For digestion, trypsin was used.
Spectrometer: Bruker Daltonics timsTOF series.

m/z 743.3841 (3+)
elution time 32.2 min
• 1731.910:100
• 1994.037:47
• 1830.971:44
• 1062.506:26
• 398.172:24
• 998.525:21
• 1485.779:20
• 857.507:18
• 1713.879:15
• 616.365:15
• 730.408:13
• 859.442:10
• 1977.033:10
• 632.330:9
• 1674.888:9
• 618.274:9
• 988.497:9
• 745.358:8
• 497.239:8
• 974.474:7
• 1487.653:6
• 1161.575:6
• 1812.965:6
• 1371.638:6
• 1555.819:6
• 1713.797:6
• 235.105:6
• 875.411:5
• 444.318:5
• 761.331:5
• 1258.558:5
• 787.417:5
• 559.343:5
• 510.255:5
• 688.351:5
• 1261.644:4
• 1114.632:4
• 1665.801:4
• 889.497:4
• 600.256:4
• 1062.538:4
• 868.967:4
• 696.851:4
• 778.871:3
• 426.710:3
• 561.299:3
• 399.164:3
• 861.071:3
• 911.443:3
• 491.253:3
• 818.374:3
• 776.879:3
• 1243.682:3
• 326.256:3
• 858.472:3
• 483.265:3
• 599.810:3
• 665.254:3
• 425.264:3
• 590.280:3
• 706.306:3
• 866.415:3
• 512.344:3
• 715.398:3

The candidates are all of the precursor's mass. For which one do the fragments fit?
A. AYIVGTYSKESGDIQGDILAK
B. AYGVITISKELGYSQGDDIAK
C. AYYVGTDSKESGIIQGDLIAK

It is C, AYYVGTDSKESGIIQGDLIAK. A count of matched b and y ions gives 7 for A, 2 for B and 16 for C.

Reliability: 99%
What each peak is: 235.105 is b2; 398.172 is b3; 444.318 is y4; 497.239 is b4; 559.343 is y5; 616.365 is y6; 787.417 is y15²⁺; 857.507 is y8; 1114.632 is y11; 1243.682 is y12; 1258.558 is b12; 1371.638 is b13; 1555.819 is y15-H2O; 1674.888 is y16; 1713.879 is y17-H2O; 1731.910 is y17; 1812.965 is y18-H2O; 1830.971 is y18; 1977.033 is y19-NH3; 1994.037 is y19
Looks chimeric with: IIVVSDEVAADTVR (2+), giving 512.344 is b5; 561.299 is y5; 632.330 is y6; 1062.506 is y10; 1161.575 is y11